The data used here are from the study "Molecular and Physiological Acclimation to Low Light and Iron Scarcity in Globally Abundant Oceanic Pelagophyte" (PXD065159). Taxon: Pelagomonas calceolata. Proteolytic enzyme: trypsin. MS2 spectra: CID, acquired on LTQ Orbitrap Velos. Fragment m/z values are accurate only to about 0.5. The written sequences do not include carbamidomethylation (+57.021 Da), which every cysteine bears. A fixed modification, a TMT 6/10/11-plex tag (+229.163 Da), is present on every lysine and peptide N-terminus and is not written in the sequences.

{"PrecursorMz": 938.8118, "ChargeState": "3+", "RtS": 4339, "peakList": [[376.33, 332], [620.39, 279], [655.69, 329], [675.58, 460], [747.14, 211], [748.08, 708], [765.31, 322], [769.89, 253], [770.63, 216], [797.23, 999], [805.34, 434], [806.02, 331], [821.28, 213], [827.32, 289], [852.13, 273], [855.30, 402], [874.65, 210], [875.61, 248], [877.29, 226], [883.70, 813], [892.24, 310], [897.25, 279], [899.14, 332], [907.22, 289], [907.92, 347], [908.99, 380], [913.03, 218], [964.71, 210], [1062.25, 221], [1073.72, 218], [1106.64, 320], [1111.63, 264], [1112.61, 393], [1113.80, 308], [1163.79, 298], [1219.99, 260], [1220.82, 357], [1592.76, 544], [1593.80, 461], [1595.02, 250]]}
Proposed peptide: SGETEDDYIADLAVGLCTGEIK 60% / none of these 40%
Observed mass: 2813.414 Da
Peak annotations: 883.70: b15 2+, 675.58: y4, 805.34: b13 2+, 855.30: b14 2+, 376.33: y1, 1106.64: y8, 1163.79: b20 2+, 620.39: b9 2+, 1219.99: b21 2+, 769.89: b12 2+, 874.65: b15-H2O 2+